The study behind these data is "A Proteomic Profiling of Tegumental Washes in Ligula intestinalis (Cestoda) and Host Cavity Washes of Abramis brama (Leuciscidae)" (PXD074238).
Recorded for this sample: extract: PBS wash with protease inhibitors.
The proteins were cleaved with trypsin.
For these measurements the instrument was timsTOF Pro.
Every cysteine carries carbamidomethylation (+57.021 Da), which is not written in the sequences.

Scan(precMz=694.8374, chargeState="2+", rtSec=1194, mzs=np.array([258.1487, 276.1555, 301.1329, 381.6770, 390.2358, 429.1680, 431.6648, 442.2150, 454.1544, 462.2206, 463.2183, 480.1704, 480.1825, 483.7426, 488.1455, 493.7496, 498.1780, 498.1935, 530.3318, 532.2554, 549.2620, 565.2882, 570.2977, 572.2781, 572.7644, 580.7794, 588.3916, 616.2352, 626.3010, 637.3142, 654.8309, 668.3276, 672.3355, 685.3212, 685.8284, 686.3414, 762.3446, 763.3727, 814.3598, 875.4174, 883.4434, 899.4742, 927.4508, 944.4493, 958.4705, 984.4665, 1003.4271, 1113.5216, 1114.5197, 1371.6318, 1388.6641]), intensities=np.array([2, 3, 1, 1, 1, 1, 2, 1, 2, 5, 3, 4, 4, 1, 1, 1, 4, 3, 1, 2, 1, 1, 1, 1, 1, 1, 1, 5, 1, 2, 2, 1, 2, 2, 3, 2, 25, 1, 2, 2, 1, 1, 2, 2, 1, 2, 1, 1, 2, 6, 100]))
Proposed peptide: DLQGRDELGEEK, 90%
Monoisotopic mass: 1387.6579 Da | Precursor error: +1.7 ppm | Share of listed intensity explained: 60% | Backbone bonds with an ion: 8 of 11 | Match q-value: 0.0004 | Observed mass: 1387.660 Da | Residues whose order the peaks leave open: Q3-R5, E11-K12
Peak labels: 258.1487 = y2-H2O, 276.1555 = y2, 462.2206 = y4, 483.7426 = b9-H2O^2, 570.2977 = b5, 572.2781 = y10-NH3^2, 580.7794 = y10^2, 637.3142 = y11^2, 685.3212 = b6, 685.8284 = precursor-H2O^2, 686.3414 = y6-H2O, 814.3598 = b7, 927.4508 = b8, 984.4665 = b9, 1113.5216 = b10, 1114.5197 = b10 isotope, 1388.6641 = precursor